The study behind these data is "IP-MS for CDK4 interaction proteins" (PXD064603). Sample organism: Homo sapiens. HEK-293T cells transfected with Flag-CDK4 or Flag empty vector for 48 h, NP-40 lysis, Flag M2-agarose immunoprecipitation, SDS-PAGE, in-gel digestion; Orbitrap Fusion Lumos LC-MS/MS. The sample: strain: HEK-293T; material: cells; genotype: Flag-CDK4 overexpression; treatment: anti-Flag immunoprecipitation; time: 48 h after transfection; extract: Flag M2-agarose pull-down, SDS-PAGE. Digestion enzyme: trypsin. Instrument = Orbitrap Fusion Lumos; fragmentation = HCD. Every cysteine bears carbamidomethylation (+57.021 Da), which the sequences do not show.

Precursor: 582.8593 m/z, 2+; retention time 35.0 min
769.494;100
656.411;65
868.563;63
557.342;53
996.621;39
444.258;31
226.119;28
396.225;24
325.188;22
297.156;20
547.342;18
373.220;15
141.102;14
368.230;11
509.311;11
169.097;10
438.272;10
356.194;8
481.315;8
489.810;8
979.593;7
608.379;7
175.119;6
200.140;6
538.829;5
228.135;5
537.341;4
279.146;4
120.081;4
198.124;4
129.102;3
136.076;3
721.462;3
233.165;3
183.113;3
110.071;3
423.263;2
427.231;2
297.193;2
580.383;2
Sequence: APQVLVLAPTR (high)
Modifications: none; Chemical formula: C53H93N15O14
Assigned peaks: a2 (141.102); b2 (169.097); y1 (175.119); internal PQ-CO (198.124); internal QV-CO (200.140); internal PQ (226.119); internal QV (228.135); b3-H2O (279.146); b3 (297.156); internal PQV (325.188); y3-NH3 (356.194); a4 (368.230); y3 (373.220); b4 (396.225); y4-NH3 (427.231); internal PQVL (438.272); y4 (444.258); a5 (481.315); y9-H2O 2+ (489.810); b5 (509.311); internal PQVLV (537.341); y10-NH3 2+ (538.829); y10 2+ (547.342); y5 (557.342); a6 (580.383); b6 (608.379); y6 (656.411); b7 (721.462); y7 (769.494); y8 (868.563); y9-NH3 (979.593); y9 (996.621)